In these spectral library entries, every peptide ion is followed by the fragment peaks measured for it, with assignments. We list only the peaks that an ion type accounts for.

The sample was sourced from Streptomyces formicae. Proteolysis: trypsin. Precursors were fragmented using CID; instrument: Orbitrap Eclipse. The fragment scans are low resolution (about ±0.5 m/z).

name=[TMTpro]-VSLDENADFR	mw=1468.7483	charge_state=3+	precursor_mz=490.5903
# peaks
175.07;7 "y(1)"
311.59;13 "y(5)^2"
322.16;25 "y(2)"
376.20;22 "y(6)^2 or a(1)"
404.32;54 "b(1)"
424.70;39 "b(5)^2"
433.66;29 "y(7)^2"
437.19;81 "y(3)"
473.01;100 "b(6)-18^2"
481.84;93 "b(6)^2"
508.38;82 "y(4) or b(7)-18^2"
517.26;71 "b(7)^2"
574.71;11 "b(8)^2"
604.40;74 "b(3)"
605.23;13 "b(3) isotope"
622.28;50 "y(5)"
623.32;10 "y(5) isotope"
719.41;39 "b(4)"
720.36;11 "b(4) isotope"
734.31;14 "y(6)-17"
751.30;21 "y(6)"
848.48;15 "b(5)"
$$$$
Estimated confidence: firm, 99%

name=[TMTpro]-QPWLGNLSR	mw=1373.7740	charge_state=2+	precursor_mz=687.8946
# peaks
405.25;10 "a(1)"
433.27;58 "b(1)"
546.29;7 "y(5)"
547.17;1 "y(5) isotope"
659.37;4 "y(6)"
678.88;11 "precursor-18^2"
716.39;5 "b(3)"
829.49;11 "b(4)"
845.46;2 "y(7)"
886.44;3 "b(5)"
925.40;3 "y(8)-17"
942.50;100 "y(8)"
943.48;16 "y(8) isotope"
1000.53;3 "b(6)"
1113.61;3 "b(7)"
1200.58;8 "b(8)"
1201.53;2 "b(8) isotope"
$$$$
Estimated confidence: firm, 99%

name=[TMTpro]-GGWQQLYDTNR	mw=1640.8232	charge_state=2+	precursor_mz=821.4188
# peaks
362.22;4 "b(1)"
373.13;4 "y(3)-17"
390.21;45 "y(3)"
419.25;4 "b(2)"
505.24;10 "y(4)"
577.34;5 "a(3)"
603.41;13 "y(9)-18^2"
605.37;11 "b(3)"
651.25;3 "y(5)-17"
668.27;13 "y(5)"
733.44;15 "b(4)"
781.38;9 "y(6)"
812.36;18 "precursor-18^2"
861.45;17 "b(5)"
892.36;4 "y(7)-17"
909.42;10 "y(7)"
974.55;26 "b(6)"
1020.56;3 "y(8)-17"
1037.51;10 "y(8)"
1137.57;25 "b(7)"
1223.51;6 "y(9)"
1235.61;3 "b(8)-17"
1252.61;100 "b(8)"
1253.51;13 "b(8) isotope"
1280.56;11 "y(10)"
1353.63;5 "b(9)"
1467.71;15 "b(10)"
1468.64;11 "b(10) isotope"
$$$$
Estimated confidence: firm, 99%

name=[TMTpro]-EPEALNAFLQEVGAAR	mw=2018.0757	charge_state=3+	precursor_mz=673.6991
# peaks
246.14;18 "y(2)"
317.24;32 "y(3)"
357.23;30 "y(4)-17"
374.25;84 "y(4)"
375.21;20 "y(4) isotope"
434.24;20 "b(1)"
473.32;38 "y(5)"
474.31;16 "y(5) isotope"
588.37;47 "y(11)^2"
602.38;46 "y(6)"
645.33;44 "b(9)^2 or y(12)^2"
660.37;20 "b(3)"
730.40;57 "y(7)"
731.39;59 "b(4)"
732.38;22 "b(4) isotope"
773.89;43 "b(11)^2"
823.93;100 "b(12)^2"
843.49;41 "y(8)"
844.45;47 "b(5)"
852.41;71 "b(13)^2"
887.97;56 "b(14)^2"
923.44;45 "b(15)^2"
990.53;62 "y(9)"
991.54;42 "y(9) isotope"
1029.58;16 "b(7)"
$$$$
Estimated confidence: firm, 99%

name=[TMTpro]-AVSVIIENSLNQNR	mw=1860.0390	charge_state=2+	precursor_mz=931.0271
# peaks
348.26;10 "a(1)"
376.26;34 "b(1)"
475.27;39 "b(2)"
531.22;8 "y(4)"
544.29;10 "b(3)-18 or y(9)^2"
562.37;26 "b(3)"
633.43;7 "a(4)"
643.42;21 "b(4)-18"
661.44;43 "b(4)"
731.45;6 "y(6)"
774.49;64 "b(5)"
775.33;5 "b(5) isotope"
828.37;6 "y(7)-17"
845.44;40 "y(7)"
887.63;39 "b(6)"
921.93;11 "precursor-18^2"
957.38;5 "y(8)-17"
974.51;43 "y(8)"
975.55;5 "y(8) isotope"
1016.60;28 "b(7)"
1087.57;68 "y(9)"
1088.50;10 "y(9) isotope"
1130.70;14 "b(8)"
1183.59;6 "y(10)-17"
1200.62;88 "y(10)"
1217.61;6 "b(9)"
1299.72;30 "y(11)"
1369.70;7 "y(12)-17"
1386.78;100 "y(12)"
1387.67;17 "y(12) isotope"
1444.85;13 "b(11)"
1485.79;65 "y(13)"
1486.83;9 "y(13) isotope"
1572.86;5 "b(12)"
1686.96;9 "b(13)"
1687.82;7 "b(13) isotope"
$$$$
Estimated confidence: firm, 99%